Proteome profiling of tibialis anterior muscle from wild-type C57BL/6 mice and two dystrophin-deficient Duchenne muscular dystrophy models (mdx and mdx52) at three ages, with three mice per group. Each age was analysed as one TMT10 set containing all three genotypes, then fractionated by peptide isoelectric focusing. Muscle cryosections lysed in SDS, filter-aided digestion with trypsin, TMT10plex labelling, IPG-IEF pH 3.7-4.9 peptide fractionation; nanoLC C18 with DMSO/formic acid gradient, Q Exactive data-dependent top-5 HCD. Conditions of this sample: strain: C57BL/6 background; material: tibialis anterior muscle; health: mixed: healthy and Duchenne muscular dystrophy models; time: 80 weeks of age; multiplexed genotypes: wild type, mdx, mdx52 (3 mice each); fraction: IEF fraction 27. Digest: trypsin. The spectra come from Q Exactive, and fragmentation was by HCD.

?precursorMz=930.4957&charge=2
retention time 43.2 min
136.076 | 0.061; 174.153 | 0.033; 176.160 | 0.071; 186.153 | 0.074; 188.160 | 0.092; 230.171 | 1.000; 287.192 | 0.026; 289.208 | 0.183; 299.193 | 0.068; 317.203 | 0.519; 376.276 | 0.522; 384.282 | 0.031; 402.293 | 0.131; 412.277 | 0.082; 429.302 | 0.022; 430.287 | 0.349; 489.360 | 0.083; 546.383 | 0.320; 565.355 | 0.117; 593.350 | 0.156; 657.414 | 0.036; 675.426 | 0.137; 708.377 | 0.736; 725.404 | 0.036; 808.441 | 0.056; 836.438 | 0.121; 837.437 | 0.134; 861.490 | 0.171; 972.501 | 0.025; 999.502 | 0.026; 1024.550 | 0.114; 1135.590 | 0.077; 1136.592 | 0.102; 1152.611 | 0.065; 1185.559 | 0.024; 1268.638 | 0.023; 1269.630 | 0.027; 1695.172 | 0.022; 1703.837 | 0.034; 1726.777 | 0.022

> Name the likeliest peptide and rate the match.
1. [TMT6plex]-SLYDQYGEEGLK[TMT6plex] [99%]

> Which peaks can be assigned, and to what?
136.08 (Imm-Y) | 230.17 (intact tag) | 289.21 (a_1) | 317.20 (b_1) | 376.28 (y_1) | 402.29 (a_2) | 412.28 (b_2-H2O) | 430.29 (b_2) | 489.36 (y_2) | 546.38 (y_3) | 565.36 (a_3) | 593.35 (b_3) | 657.41 (y_4-H2O) | 675.43 (y_4) | 708.38 (b_4) | 808.44 (a_5) | 836.44 (b_5) | 861.49 (y_6) | 999.50 (b_6) | 1024.55 (y_7) | 1135.59 (y_8-NH3) | 1136.59 (y_8-NH3 iso1) | 1152.61 (y_8) | 1185.56 (b_8)

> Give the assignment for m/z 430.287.
Identity of m/z 430.287: b_2 - the first 2 residues (SL), charge 1+.

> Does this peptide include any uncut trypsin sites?
The peptide contains none.

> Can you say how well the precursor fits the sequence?
We calculate m/z 930.4932, so the error is +2.7 ppm.